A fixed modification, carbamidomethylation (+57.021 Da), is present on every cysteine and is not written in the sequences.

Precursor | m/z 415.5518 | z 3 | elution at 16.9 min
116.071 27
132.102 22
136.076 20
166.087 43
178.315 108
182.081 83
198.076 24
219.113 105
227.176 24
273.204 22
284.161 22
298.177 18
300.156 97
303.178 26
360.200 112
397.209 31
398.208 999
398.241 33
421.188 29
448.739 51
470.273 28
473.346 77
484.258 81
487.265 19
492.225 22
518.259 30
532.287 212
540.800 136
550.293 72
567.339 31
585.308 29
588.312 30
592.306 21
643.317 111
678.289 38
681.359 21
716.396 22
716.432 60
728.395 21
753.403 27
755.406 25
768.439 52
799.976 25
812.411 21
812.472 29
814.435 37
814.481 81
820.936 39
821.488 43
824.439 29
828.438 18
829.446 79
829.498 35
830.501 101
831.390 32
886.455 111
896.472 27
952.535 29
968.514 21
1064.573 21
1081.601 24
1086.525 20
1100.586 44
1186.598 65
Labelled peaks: 182.081: y1, 886.455: z8, 550.293: z10++, 532.287: b10++, 303.178: c2, 360.200: c3, 643.317: c6, 896.472: c8, 448.739: c8++, 484.258: c9++, 540.800: c10++, 1100.586: z10+H, 136.076: immonium Y
Match: ERGEPGRPALY
Match confidence: 99%
Mods: none
Monoisotopic mass: 1243.6309 Da
Bonds covered: 7 of 10
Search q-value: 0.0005
Protein: 5-hydroxymethyl-dUMP N-hydrolase (DNPH1, O43598)
Position in protein: 14-24
Taxon: Homo sapiens
Stretches of unproven order: E4-G6, R7-P8

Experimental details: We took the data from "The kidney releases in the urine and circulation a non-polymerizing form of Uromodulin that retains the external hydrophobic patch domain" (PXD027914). Taxonomy: Homo sapiens. Conditions of this sample: method: Orbitrap Fusion Lumos, chymotrypsin digest, EThcD. Cleaved with chymotrypsin. Fragmentation technique: EThcD.